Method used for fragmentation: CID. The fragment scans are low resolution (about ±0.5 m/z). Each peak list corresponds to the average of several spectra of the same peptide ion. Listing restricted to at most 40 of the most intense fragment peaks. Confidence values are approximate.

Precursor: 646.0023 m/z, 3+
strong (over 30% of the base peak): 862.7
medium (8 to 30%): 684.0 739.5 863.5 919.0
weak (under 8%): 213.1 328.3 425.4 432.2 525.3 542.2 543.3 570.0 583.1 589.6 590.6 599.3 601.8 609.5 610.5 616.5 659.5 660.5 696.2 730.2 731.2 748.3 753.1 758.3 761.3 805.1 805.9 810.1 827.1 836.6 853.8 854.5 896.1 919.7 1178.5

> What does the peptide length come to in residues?
Residue count: 17.

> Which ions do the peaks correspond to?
[(432.2, "y4"), (659.5, "y6 +NL"), (758.3, "y7 +V"), (684.0, "y12++"), (748.3, "y13++ +E"), (805.1, "y14++ +L"), (862.7, "y15++ +D"), (919.0, "y16++ +L"), (213.1, "b2 +VL"), (328.3, "b3 +D"), (1178.5, "b10"), (753.1, "b13++ +VNL"), (810.1, "b14++ +N"), (739.5, "y13-H2O++")]

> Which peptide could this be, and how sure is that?
VLDLEIGHDWVNLNGNK
Reliability: confident

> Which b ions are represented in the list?
b2, b3, b10, b13 and b14.

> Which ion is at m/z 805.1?
m/z 805.1 is identified as y14++, representing the last 14 residues (LEIGHDWVNLNGNK), charge 2+.

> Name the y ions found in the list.
y4, y6, y7, y12, y13, y14, y15 and y16.